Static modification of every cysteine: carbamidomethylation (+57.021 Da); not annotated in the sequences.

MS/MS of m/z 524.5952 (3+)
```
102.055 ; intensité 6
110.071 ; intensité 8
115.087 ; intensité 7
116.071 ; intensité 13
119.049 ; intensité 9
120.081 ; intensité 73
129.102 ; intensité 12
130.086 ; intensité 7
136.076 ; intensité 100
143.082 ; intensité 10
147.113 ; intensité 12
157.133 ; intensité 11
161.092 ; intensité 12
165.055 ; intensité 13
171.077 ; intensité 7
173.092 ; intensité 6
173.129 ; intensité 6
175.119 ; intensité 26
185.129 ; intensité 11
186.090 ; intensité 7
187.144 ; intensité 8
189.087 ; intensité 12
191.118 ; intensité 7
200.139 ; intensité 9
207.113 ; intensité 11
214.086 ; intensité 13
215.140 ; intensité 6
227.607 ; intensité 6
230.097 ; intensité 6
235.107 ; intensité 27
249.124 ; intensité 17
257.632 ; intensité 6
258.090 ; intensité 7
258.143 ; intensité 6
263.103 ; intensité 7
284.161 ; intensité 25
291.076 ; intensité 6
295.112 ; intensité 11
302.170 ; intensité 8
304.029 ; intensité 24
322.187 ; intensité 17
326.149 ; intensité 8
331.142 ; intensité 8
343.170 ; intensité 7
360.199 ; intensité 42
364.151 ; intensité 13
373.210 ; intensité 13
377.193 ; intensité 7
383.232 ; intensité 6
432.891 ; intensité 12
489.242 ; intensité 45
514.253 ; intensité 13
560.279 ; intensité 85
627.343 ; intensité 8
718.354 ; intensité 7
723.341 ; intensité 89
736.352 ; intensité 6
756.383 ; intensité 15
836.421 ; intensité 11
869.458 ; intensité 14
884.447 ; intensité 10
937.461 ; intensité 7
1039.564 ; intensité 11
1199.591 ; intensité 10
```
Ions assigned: y1 +R (175.119) | y3 +GQ (360.199) | y4 +E (489.242) | y5 +A (560.279) | y6 +Y (723.341) | y7 +L (836.421) | b2 +ST (189.087) | b3 +L (302.170) | b4 +A (373.210) | b7 +FDT (736.352) | y3-NH3 (343.170) | b2-H2O (171.077) | b3-H2O (284.161) | a2 (161.092) | int(LA-CO) (157.133) | int(LA) (185.129) | int(TL-CO) (187.144) | int(YA-CO) (207.113) | int(TL) (215.140) | int(YA) (235.107) | int(FD) (263.103) | int(FDT) (364.151) | immonium E (102.055) | immonium F (120.081) | immonium Y (136.076)
Top hit: STLAFDTLYAEGQR (firm, 99%)
Modified residues: none
Formula: C69H106N18O24
Monoisotopic mass: 1570.7627 Da
Error: +0.7 ppm
Backbone bonds with an ion: 9 of 13
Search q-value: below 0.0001
Organism: Helicobacter cinaedi
Stretches of unproven order: S1-T2, F5-T7, G12-Q13

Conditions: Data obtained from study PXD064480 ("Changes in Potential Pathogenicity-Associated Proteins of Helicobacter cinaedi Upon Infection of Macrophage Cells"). Organism: Helicobacter cinaedi CCUG 18818 = ATCC BAA-847. The peptides result from digestion with trypsin. The instrument in this experiment was Q Exactive HF.